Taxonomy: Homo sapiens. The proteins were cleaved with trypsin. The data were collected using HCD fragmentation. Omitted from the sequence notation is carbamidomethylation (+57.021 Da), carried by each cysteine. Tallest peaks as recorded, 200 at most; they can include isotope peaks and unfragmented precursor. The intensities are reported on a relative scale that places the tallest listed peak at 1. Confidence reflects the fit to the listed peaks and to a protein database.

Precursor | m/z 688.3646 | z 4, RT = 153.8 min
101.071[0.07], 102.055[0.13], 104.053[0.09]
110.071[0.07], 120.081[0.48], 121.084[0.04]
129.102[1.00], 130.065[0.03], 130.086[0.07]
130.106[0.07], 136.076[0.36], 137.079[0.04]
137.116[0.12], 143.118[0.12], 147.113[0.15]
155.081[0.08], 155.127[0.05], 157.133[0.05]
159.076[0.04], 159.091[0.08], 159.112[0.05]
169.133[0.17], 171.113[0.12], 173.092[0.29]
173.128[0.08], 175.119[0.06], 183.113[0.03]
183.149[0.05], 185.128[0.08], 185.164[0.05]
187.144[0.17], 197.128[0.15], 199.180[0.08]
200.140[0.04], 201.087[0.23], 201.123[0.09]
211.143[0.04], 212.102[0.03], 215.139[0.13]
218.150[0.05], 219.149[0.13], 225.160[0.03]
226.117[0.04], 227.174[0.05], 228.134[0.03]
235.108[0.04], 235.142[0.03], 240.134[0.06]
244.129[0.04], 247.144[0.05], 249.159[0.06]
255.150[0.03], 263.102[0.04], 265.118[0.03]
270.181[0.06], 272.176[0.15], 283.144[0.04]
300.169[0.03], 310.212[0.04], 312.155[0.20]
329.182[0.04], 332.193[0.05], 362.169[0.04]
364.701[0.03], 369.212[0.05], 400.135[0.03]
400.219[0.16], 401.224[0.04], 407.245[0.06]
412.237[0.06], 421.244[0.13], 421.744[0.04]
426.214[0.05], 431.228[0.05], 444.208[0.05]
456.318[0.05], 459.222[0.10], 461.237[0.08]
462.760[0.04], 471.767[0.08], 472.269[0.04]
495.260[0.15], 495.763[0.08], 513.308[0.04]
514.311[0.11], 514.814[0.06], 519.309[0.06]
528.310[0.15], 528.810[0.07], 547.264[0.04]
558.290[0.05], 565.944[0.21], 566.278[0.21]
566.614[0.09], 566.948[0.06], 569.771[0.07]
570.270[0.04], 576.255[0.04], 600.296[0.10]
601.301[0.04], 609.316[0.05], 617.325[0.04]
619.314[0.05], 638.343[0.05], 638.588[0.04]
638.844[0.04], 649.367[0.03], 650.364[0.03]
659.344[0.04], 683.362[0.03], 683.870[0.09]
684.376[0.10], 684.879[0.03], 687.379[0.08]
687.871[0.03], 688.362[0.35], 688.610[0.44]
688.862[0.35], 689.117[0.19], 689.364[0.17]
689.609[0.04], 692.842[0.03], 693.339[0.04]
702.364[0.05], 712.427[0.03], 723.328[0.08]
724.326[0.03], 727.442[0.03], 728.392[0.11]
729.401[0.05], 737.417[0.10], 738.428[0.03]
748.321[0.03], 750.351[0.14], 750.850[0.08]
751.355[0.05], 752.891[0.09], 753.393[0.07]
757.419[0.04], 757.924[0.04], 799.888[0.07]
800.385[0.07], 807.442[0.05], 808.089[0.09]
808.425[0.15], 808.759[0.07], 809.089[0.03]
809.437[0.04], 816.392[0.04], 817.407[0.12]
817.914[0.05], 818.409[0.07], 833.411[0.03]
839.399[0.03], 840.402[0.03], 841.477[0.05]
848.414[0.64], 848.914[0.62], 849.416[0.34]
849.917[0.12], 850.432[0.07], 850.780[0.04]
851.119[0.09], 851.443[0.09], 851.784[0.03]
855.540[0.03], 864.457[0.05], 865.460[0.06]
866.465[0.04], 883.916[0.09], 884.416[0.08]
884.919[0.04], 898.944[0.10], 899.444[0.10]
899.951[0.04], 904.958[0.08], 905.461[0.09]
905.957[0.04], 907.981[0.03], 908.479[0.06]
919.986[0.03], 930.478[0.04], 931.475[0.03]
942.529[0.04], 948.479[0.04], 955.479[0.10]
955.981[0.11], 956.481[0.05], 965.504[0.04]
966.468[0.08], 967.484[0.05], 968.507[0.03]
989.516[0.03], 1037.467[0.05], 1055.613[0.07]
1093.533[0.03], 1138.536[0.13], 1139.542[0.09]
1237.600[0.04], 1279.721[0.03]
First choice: AEKN[Deamidated]GVKITLPVDFVTADKFDENAK 99%
Calculated monoisotopic mass: 2749.4174 Da | Error: +4.3 ppm | Matched intensity: 65% | Cleavages seen: 20 of 24 | From protein: Phosphoglycerate kinase 1 (PGK1, P00558) | Order not fixed by the main ion series: A1-E2, G5-V6, T16-D18
Explained peaks: 102.055 immonium E; 120.081 immonium F; 121.084 immonium F M+1; 129.102 y1-H2O; 130.086 y1-NH3; 130.106 y1-H2O M+1; 147.113 y1; 169.133 internal PV-CO; 173.092 a2; 183.149 internal LP-CO; 187.144 internal IT-CO; 197.128 internal PV; 200.140 y2-H2O; 201.087 b2; 201.123 y2-NH3; 211.143 internal LP; 215.139 internal IT; 218.150 y2; 219.149 internal FV-CO; 235.108 internal DF-CO; 244.129 internal KN[Deamidated]; 247.144 internal FV; 263.102 internal DF; 310.212 internal LPV; 312.155 b3-NH3; 329.182 b3; 332.193 y3; 362.169 y6++; 364.701 b7++; 400.219 internal KN[Deamidated]GV; 401.224 internal KN[Deamidated]GV M+1; 412.237 b8-H2O++; 421.244 b8++; 421.744 b8++ M+1; 426.214 y7++; 444.208 b4; 456.318 internal KITL; 459.222 internal PVDF; 461.237 y4; 462.760 b9-H2O++; 471.767 b9++; 472.269 b9++ M+1; 528.310 b10++; 528.810 b10++ M+1; 558.290 internal PVDFV; 565.944 y15+++; 566.278 y15+++ M+1; 566.614 y15+++ M+2; 566.948 y15+++ M+3; 569.771 y10++; 570.270 y10++ M+1; 576.255 y5; 600.296 b6; 601.301 b6 M+1; 638.343 y23++++; 638.588 y23++++ M+1; 638.844 y23++++ M+2; 659.344 internal PVDFVT; 688.362 parent++++; 688.610 parent++++ M+1; 688.862 parent++++ M+2; 689.117 parent++++ M+3; 692.842 y12++; 693.339 y12++ M+1; 723.328 y6; 724.326 y6 M+1; 728.392 b7; 729.401 b7 M+1; 750.351 y13++; 750.850 y13++ M+1; 751.355 y13++ M+2; 757.419 b14++; 757.924 b14++ M+1; 799.888 y14++; 800.385 y14++ M+1; 808.089 y22+++; 808.425 y22+++ M+1; 808.759 y22+++ M+2; 809.089 y22+++ M+3; 833.411 y7-H2O; 839.399 y15-H2O++; 841.477 b8; 848.414 y15++; 848.914 y15++ M+1; 849.416 y15++ M+2; 849.917 y15++ M+3; 850.780 y23+++; 851.119 y23+++ M+1; 904.958 y16++; 905.461 y16++ M+1; 905.957 y16++ M+2; 942.529 b9; 955.479 y17++; 955.981 y17++ M+1; 956.481 y17++ M+2; 1055.613 b10; 1138.536 y10; 1139.542 y10 M+1; 1237.600 y11